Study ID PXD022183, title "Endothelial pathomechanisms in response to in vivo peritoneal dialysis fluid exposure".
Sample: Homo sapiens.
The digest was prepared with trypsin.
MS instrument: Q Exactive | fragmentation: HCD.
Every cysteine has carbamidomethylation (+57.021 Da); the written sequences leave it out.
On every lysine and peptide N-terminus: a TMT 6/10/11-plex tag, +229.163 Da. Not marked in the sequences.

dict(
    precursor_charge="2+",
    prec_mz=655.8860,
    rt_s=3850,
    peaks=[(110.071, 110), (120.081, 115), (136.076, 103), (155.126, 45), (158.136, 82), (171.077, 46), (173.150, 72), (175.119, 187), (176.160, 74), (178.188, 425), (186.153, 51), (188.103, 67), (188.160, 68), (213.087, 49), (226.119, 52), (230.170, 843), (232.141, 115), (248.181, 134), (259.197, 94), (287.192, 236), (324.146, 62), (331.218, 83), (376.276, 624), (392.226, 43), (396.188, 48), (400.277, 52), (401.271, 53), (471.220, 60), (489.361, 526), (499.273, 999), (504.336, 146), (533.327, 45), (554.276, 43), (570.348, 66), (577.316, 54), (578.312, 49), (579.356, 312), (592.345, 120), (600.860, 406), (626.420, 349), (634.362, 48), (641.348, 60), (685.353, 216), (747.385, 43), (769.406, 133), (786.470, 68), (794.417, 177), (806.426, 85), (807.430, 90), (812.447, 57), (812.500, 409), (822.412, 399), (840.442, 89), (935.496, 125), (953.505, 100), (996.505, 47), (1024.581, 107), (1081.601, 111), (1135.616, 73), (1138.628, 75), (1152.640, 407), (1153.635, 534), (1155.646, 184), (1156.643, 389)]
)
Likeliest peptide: GPDWHLK, almost certain, 98%
Bond coverage: 5 of 6 | Residues whose order the peaks leave open: P2-D3
What each peak is: 110.071 -> imm. H, 230.170 -> intact tag, 259.197 -> a1, 287.192 -> b1, 376.276 -> y1, 489.361 -> y2, 499.273 -> b3, 626.420 -> y3, 685.353 -> b4, 794.417 -> a5, 812.500 -> y4, 822.412 -> b5, 935.496 -> b6, 1024.581 -> y6